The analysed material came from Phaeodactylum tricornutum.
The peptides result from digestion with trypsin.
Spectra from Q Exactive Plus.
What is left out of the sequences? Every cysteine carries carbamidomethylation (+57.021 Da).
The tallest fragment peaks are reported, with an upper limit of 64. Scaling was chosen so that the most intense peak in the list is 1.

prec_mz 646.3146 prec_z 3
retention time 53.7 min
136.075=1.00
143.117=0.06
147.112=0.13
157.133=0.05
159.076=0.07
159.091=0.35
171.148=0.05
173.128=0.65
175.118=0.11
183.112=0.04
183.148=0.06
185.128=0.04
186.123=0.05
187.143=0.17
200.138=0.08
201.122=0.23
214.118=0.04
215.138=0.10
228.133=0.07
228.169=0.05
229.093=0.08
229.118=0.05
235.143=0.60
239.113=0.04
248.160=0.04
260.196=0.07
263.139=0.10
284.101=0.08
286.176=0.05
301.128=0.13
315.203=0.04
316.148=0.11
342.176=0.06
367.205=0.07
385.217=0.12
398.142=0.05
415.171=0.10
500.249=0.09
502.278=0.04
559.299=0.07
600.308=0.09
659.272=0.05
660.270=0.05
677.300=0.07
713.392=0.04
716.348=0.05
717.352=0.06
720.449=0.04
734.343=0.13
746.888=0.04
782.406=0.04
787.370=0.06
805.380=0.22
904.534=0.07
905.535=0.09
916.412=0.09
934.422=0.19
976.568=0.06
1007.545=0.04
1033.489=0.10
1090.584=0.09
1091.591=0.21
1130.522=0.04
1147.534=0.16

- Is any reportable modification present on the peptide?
  No reportable modification.

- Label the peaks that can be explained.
  y1+ = 147.112 | y2+ = 248.160 | y3+ = 385.217 | y4+ = 500.249 | y6+ = 734.343 | y7+ = 805.380 | y8+ = 934.422 | y9+ = 1033.489 | y10+ = 1147.534 | b2+ = 263.139 | b5+ = 677.300 | y3-H2O+ = 367.205 | y7-H2O+ = 787.370 | y8-H2O+ = 916.412 | b5-NH3+ = 660.270 | a2+ = 235.143 | int(AS) = 159.076 | int(NV-CO) = 186.123 | int(NI-CO) = 200.138 | int(VE-CO) = 201.122 | int(NV) = 214.118 | int(NI) = 228.133 | int(NN) = 229.093 | int(VE) = 229.118 | int(HT) = 239.113 | int(WN) = 301.128 | int(NNI) = 342.176 | int(WNN) = 415.171 | immonium Y = 136.075 | immonium W = 159.091

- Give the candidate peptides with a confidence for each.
  YVWNNINVEASFDHTK
Reliability: 0.99

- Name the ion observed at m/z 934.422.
  m/z 934.422 corresponds to y8+, i.e. the last 8 residues (EASFDHTK), charge 1+.

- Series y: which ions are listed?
  y1, y2, y3, y4, y6, y7, y8, y9 and y10.